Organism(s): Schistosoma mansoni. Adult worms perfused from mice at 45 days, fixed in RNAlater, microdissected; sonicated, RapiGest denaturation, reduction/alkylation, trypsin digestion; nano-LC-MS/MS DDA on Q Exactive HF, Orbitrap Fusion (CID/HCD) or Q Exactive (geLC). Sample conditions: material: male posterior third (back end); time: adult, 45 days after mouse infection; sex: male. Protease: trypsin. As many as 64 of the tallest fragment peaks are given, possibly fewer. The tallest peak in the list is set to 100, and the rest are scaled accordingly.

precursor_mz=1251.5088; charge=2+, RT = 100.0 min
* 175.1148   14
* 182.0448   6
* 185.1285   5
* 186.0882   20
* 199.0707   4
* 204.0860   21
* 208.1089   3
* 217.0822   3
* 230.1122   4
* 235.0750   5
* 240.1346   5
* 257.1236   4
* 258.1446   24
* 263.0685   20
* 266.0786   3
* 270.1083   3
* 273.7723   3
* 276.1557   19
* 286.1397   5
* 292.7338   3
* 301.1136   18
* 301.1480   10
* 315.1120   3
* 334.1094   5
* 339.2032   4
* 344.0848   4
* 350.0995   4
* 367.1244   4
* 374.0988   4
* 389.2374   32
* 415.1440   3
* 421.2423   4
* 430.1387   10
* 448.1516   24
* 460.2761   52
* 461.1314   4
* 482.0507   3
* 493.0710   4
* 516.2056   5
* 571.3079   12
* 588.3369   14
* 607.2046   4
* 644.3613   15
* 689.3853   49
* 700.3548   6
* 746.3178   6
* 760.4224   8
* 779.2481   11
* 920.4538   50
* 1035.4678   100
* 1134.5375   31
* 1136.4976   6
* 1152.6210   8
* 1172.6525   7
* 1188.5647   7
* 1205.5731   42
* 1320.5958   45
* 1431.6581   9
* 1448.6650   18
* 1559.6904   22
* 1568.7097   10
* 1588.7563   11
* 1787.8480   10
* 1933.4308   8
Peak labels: 276.1557 is y2 | 389.2374 is y3 | 460.2761 is y4 | 588.3369 is y5 | 689.3853 is y6 | 760.4224 is y7 | 920.4538 is y8 | 1035.4678 is y9 | 1134.5375 is y10 | 1205.5731 is y11 | 1320.5958 is y12 | 1448.6650 is y13 | 186.0882 is b2 | 301.1136 is b3 | 448.1516 is b4 | 779.2481 is b7 | 258.1446 is y2-18 | 571.3079 is y5-17 | 1188.5647 is y11-17 | 1431.6581 is y13-17 | 1559.6904 is y14-17 | 430.1387 is b4-18 | 185.1285 is int AL | 199.0707 is int SE-18 | 217.0822 is int SE | 230.1122 is int TQ | 235.0750 is int M[Oxidation]S | 257.1236 is int QQ | 263.0685 is int DM[Oxidation] | 286.1397 is int DAV | 301.1480 is int ATQ | 350.0995 is int DM[Oxidation]S
Best match: NADM[Oxidation]SEDM[Oxidation]QQDAVDC[Carbamidomethyl]ATQALEK
Match confidence: confident
Modifications: oxidation on M4, oxidation on M8 and carbamidomethylation on C15
Calculated mass: 2500.9992 Da
Bonds covered: 16 of 21
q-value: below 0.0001
Protein match: Dynein light chain (A0A3Q0KV39)
Neutral mass: 2501.003 Da
Order not shown by the fragments: N1-A2, S5-D7, M8-Q9, E21-K22